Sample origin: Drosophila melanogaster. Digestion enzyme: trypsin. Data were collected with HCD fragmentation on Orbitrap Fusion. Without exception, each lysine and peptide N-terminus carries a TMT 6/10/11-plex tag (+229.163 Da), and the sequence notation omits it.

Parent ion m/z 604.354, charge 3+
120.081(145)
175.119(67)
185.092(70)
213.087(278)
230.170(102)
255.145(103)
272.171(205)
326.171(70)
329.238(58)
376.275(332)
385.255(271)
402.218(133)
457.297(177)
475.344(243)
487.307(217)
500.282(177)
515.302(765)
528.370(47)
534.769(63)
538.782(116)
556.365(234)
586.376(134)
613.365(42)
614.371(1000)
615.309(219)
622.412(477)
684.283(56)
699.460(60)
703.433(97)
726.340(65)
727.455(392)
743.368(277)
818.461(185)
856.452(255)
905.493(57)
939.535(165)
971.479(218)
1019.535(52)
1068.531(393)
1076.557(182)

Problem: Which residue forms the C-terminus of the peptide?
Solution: Lysine, written K.

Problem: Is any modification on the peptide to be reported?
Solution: No, none to report.

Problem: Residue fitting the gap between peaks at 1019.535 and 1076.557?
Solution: The two peaks differ by 57.022; this matches glycine (G), residue mass 57.021.

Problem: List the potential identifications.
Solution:
- VQVFDSNGIFVK (confidence 99%)

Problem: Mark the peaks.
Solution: y3 = 622.412, y1 = 376.275, y2 = 475.344, b3 = 556.365, b5 = 818.461, b8 = 1076.557, b2 = 457.297, immonium F = 120.081, whole tag = 230.170, b4 = 703.433, b1 = 329.238, b6 = 905.493, b7 = 1019.535, a3 = 528.370

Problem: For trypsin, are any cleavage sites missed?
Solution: No missed sites.